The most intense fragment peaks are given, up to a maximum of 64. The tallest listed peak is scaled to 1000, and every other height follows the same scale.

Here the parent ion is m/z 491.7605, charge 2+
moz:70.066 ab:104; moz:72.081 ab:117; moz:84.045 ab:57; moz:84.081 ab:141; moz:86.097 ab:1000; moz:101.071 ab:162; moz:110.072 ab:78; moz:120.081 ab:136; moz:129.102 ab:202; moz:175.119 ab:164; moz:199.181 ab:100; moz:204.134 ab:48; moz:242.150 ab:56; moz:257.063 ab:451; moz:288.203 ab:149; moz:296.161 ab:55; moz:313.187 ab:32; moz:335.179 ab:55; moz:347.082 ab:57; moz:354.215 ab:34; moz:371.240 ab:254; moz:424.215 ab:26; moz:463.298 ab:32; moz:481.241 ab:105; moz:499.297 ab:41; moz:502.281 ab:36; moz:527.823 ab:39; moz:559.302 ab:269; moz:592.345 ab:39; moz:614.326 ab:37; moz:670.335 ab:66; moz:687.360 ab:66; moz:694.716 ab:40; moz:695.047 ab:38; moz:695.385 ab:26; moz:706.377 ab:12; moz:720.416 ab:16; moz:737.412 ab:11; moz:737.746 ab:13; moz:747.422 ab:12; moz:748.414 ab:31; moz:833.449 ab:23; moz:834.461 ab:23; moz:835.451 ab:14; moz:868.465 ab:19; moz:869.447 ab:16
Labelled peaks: y(1) = 175.119, y(3) = 371.240, y(4) = 502.281, y(5) = 559.302, y(6) = 687.360, b(3) = 296.161, b(4) = 424.215, b(5) = 481.241, y(3)-NH3 = 354.215, y(6)-NH3 = 670.335, a(1) = 84.045, internal LQ = 242.150, internal ALQ = 313.187, immonium P = 70.066, immonium V = 72.081, immonium L/I = 86.097, immonium Q = 101.071
ID: (pyro)-QALQGMPVR (very strong, 99%)
Molecular formula: C42H71N13O12S | Intensity explained: 58% | Backbone bonds with an ion: 5 of 8 | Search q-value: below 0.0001 | Taxon: Mus musculus | Observed mass: 981.506 Da

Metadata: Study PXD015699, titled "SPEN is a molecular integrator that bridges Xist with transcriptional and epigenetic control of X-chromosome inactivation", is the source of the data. Organism: Mus musculus. Proteolytic enzyme: trypsin. Mass spectrometer: Q Exactive HF-X. Fragmentation method: HCD.